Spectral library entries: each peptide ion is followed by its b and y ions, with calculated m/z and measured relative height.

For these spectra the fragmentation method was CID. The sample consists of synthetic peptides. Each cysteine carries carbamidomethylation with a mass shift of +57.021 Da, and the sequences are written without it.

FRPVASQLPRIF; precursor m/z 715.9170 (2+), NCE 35
279.170 [1] y2
304.177 [19] b2
387.237 [1] y6++
393.716 [1] b7++
401.230 [1] b3
430.753 [1] y7++
435.271 [1] y3
450.259 [1] b8++
466.272 [1] y8++
500.298 [1] b4
532.324 [11] y4
564.332 [8] y10++
571.335 [2] b5
576.835 [49] b10++
633.378 [16] b11++
642.383 [38] y11++
645.408 [6] y5
658.367 [1] b6
773.467 [4] y6
786.426 [10] b7
860.499 [9] y7
899.510 [25] b8
931.536 [13] y8
996.562 [1] b9
1030.604 [2] y9
1127.657 [100] y10
1152.664 [1] b10
1265.748 [1] b11

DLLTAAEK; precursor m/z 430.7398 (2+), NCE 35
147.113 [1] y1
209.618 [1] y4++
229.118 [50] b2
260.142 [1] y5++
276.155 [1] y2
316.684 [2] y6++
342.202 [20] b3
347.193 [3] y3
373.226 [1] y7++
418.230 [7] y4
443.250 [4] b4
514.287 [1] b5
519.277 [45] y5
585.324 [1] b6
632.361 [100] y6
714.367 [1] b7
745.445 [1] y7

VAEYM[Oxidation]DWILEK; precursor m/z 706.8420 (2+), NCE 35
276.155 [22] y2
300.155 [17] b3
389.239 [74] y3
463.219 [9] b4
475.736 [6] y7++
502.324 [45] y4
557.268 [24] y8++
610.254 [15] b5
621.789 [37] y9++
657.308 [35] y10++
688.403 [31] y5
725.281 [12] b6
803.430 [57] y6
911.360 [15] b7
950.465 [62] y7
1024.444 [45] b8
1113.529 [100] y8
1137.529 [29] b9
1242.571 [62] y9
1266.571 [25] b10
1313.608 [9] y10